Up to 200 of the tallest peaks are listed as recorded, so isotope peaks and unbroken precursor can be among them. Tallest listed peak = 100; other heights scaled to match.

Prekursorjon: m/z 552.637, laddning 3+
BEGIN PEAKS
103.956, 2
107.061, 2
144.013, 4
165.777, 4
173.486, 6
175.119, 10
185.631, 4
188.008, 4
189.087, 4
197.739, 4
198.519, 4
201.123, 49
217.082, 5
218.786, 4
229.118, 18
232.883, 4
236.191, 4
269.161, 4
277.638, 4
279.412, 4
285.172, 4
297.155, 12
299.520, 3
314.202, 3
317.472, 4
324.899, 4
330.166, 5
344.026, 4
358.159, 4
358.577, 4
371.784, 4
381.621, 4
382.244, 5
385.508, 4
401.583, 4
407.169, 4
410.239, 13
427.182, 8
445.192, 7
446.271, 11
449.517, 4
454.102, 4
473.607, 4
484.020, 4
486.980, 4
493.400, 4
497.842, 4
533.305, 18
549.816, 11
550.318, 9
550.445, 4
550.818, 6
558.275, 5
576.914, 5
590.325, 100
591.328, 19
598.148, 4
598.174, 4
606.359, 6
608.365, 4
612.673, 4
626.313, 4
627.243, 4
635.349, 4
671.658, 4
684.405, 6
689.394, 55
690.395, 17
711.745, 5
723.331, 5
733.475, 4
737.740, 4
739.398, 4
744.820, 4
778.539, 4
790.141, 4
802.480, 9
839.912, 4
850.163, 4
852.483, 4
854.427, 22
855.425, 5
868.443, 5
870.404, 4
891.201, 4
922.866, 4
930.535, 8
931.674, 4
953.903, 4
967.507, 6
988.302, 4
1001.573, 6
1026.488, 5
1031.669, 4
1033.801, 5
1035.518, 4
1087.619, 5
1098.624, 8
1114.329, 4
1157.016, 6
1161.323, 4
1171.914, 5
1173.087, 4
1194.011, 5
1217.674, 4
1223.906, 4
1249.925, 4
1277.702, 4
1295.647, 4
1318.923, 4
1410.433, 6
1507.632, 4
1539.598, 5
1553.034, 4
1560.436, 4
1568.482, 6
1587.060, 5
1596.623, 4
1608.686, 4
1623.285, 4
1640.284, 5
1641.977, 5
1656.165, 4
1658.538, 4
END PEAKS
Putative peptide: DLSELPAGAIVGSASLR
Confidence: firm
Modified residues: none | Formula: C71H122N20O25 | Calculated monoisotopic mass: 1654.8890 Da | Cleavages seen: 11 of 16 | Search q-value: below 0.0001 | Source protein: Porphobilinogen deaminase, chloroplastic (CHLRE_16g663900v5, A8JFB1) | Position in protein: 156-172 | Species: Chlamydomonas reinhardtii | Measured neutral mass: 1654.889 Da | Order taken from the database: D1-L2, S3-E4, G8-A9, A14-L16
Fragment matches: 175.119 y1, 189.087 internal SE-CO, 201.123 a2, 217.082 internal SE, 229.118 b2, 297.155 internal PAGA, 330.166 internal LSE, 410.239 internal PAGAI, 427.182 b4-H2O, 445.192 b4, 446.271 y4, 533.305 y5, 549.816 y12++, 550.318 y12++ 13C, 550.818 y12++ 13C2, 558.275 b5, 590.325 y6, 591.328 y6 13C, 606.359 y13++, 689.394 y7, 690.395 y7 13C, 802.480 y8, 854.427 b9, 855.425 b9 13C, 930.535 y10, 967.507 b10, 1001.573 y11, 1098.624 y12

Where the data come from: The biological source of the sample is Chlamydomonas reinhardtii. The sample: material: soluble secretome of mating gametes; extract: SDS-PAGE gel slice, tryptic digest. Proteins were subjected to digestion with trypsin. Recorded on Orbitrap Fusion.